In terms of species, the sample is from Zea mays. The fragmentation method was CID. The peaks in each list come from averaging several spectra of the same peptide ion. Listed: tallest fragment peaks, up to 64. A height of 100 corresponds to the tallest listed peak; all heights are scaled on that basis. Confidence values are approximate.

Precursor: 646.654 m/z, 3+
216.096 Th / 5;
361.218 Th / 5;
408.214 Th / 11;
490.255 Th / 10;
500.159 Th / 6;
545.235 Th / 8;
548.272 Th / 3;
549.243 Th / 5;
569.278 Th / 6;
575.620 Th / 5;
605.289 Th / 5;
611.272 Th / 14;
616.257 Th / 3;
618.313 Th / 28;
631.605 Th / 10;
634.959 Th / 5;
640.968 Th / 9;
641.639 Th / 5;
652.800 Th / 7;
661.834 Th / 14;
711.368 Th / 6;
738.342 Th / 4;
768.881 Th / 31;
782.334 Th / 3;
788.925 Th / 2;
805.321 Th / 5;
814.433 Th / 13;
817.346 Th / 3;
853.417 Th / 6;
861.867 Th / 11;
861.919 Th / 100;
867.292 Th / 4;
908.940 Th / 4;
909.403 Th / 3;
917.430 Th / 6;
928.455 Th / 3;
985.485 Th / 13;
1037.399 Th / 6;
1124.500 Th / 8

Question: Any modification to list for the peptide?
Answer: No.

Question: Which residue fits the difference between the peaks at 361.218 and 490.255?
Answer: The step is 129.037; glutamate (E) has residue mass 129.043 and matches it.

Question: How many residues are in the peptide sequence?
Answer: 17 amino acid residues.

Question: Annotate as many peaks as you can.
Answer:
361.22 y3
490.26 y4
618.31 y5
814.43 y7
928.46 y8
985.49 y9
605.29 y11(2+)
661.83 y12(2+)
711.37 y13(2+)
768.88 y14(2+)
861.92 y15(2+)
216.10 b2
616.26 b5
1124.50 b10
611.27 b11(2+)
853.42 y15-NH3(2+)
917.43 y16-NH3(2+)
500.16 b4-NH3
640.97 precursor-NH3(3+)

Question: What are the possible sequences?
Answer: SQWDVLSHGNPVQEVSR
Conf.: very high